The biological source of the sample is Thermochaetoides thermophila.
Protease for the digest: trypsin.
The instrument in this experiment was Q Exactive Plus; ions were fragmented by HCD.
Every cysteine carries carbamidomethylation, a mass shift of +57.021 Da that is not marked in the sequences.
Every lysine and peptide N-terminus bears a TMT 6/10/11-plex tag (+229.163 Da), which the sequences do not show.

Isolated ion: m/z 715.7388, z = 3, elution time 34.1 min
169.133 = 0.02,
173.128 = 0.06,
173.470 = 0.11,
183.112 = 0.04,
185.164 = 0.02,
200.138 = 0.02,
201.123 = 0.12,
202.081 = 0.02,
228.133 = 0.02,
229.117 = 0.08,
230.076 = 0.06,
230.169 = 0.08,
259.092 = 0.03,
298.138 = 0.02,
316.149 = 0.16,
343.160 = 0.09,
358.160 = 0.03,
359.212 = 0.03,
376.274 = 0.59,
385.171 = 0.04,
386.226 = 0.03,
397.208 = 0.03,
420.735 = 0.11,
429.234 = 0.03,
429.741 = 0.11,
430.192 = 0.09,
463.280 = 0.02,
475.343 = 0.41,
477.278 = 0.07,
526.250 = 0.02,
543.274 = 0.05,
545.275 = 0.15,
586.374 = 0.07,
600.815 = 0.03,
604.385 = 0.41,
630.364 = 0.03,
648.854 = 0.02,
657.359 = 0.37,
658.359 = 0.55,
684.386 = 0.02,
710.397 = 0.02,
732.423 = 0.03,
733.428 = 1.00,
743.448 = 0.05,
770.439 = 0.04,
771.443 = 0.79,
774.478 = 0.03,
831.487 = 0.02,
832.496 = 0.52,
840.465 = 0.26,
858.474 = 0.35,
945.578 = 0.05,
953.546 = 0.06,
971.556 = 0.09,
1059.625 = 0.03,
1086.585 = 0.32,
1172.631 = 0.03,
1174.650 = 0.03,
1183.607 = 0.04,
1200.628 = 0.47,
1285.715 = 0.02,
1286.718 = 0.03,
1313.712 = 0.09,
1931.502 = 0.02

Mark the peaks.
173.128 int. IS-CO, 183.112 int. IS-H2O, 200.138 int. NL-CO, 201.123 int. IS, 202.081 int. DN-CO, 228.133 int. NL, 229.117 int. LD, 230.076 int. DN, 230.169 intact tag, 259.092 int. EE, 298.138 int. SLD-H2O, 316.149 int. SLD, 343.160 int. LDN, 358.160 int. VEE, 359.212 b1, 376.274 y1, 429.234 int. ISLD, 430.192 int. SLDN, 475.343 y2, 545.275 b3, 586.374 y3-H2O, 604.385 y3, 630.364 a4, 658.359 b4, 733.428 y4, 743.448 a5, 771.443 b5, 832.496 y5, 840.465 b6-H2O, 858.474 b6, 945.578 y6, 953.546 b7-H2O, 971.556 b7, 1059.625 y7, 1086.585 b8, 1172.631 a9, 1174.650 y8, 1183.607 b9-NH3, 1200.628 b9, 1285.715 a10, 1286.718 a10 iso1, 1313.712 b10

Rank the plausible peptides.
* EGELISLDNLVEEVK | 0.99

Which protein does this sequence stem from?
Histidine--tRNA ligase, mitochondrial (CTHT_0057790, G0SCM8, Chaetomium thermophilum), residues 470 to 484.